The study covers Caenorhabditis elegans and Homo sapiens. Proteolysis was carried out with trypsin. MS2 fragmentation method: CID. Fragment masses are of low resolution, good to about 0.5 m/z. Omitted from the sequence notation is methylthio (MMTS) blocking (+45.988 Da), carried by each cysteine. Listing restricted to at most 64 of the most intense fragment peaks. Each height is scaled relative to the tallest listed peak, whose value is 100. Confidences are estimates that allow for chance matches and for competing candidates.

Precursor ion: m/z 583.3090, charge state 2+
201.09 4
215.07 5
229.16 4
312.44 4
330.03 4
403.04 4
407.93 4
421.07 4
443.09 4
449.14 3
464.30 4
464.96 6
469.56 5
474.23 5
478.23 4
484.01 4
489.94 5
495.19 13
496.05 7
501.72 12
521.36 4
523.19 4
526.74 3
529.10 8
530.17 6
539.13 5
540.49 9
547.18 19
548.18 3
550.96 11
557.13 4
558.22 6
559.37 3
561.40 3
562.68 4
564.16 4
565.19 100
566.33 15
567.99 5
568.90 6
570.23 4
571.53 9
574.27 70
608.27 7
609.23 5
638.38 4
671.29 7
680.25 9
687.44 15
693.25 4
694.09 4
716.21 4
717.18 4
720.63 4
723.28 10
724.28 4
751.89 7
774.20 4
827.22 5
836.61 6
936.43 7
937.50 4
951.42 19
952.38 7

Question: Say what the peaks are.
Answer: precursor-H2O++ (574.27) | y8 (951.42) | y4 (495.19) | y6 (723.28) | y5 (608.27) | y8 iso1 (952.38) | b6 (671.29) | b5 (558.22) | b2 (215.07) | b3 (330.03) | b4 (443.09) | y6 iso1 (724.28) | y4-NH3 (478.23)

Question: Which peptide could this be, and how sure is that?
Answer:
#1 LTDLDISFNK [confident, 99%]

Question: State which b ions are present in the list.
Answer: b2, b3, b4, b5 and b6.

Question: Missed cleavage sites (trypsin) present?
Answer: It has none.

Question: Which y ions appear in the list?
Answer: y4, y5, y6 and y8.

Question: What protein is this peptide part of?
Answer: Immunoglobulin domain and leucine-rich repeat-containing protein 2 (iglr-2, P34595, Caenorhabditis elegans), residues 209 to 218.